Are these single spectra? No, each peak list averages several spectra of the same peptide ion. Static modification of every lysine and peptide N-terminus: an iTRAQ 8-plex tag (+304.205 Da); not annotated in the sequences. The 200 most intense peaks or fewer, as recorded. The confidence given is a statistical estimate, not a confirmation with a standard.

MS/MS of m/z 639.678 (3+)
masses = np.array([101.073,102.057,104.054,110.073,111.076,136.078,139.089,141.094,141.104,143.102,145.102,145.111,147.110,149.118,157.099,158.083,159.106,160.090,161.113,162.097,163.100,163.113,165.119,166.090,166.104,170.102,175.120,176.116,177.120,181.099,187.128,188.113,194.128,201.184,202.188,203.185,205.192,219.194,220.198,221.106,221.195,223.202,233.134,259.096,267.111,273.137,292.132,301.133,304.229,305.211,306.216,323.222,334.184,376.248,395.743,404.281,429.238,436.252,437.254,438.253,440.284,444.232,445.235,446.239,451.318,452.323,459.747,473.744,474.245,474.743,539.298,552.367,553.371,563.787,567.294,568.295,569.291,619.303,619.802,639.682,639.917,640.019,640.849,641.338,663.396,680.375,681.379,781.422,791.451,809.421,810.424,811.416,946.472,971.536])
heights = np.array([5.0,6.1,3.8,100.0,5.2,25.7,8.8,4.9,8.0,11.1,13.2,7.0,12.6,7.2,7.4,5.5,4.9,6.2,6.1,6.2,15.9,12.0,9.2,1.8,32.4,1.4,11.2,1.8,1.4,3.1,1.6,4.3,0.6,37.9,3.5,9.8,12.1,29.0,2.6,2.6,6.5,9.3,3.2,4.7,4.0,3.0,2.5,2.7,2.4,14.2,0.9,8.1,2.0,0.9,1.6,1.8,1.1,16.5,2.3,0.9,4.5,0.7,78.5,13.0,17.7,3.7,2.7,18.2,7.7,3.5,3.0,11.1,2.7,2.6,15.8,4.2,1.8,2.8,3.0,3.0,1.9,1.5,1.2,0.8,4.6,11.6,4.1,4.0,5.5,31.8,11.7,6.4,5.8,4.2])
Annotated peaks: 451.318 y1 +K, 552.367 y2 +T, 971.536 y5 +YQQ, 436.252 b1 +M, 567.294 b2 +M, 680.375 b3 +L, 809.421 b4 +E, 946.472 b5 +H, 473.744 b5²⁺, 619.303 b7²⁺ +YQ, 663.396 y3-NH3, 791.451 y4-NH3, 395.743 y4-H2O²⁺, 539.298 a2, 781.422 a4, 639.682 p³⁺, 101.073 Q immonium, 102.057 E immonium, 104.054 M immonium, 110.073 H immonium, 136.078 Y immonium, 305.211 whole tag, 111.076 H immonium isotope, 306.216 whole tag isotope, 437.254 b1 isotope, 438.253 b1 2nd isotope, 452.323 y1 isotope, 474.245 b5²⁺ isotope, 474.743 b5²⁺ 2nd isotope, 553.371 y2 isotope, 568.295 b2 isotope, 569.291 b2 2nd isotope, 619.802 b7²⁺ isotope, 640.019 p³⁺ isotope, 681.379 b3 isotope, 810.424 b4 isotope, 811.416 b4 2nd isotope
Proposed sequence: MMLEHYQQTK [99%]
Molecular formula: C70[13C]14H137N21[15N]2O23S2; Matched intensity: 45%; Backbone bonds with an ion: 8 of 9; Protein: Aldehyde dehydrogenase B (aldB, P37685); Residues: 489-498; Protein's organism: Escherichia coli; Stretches of unproven order: Y6-Q7

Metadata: In terms of species, the sample is from Escherichia coli. The fragmentation method was HCD.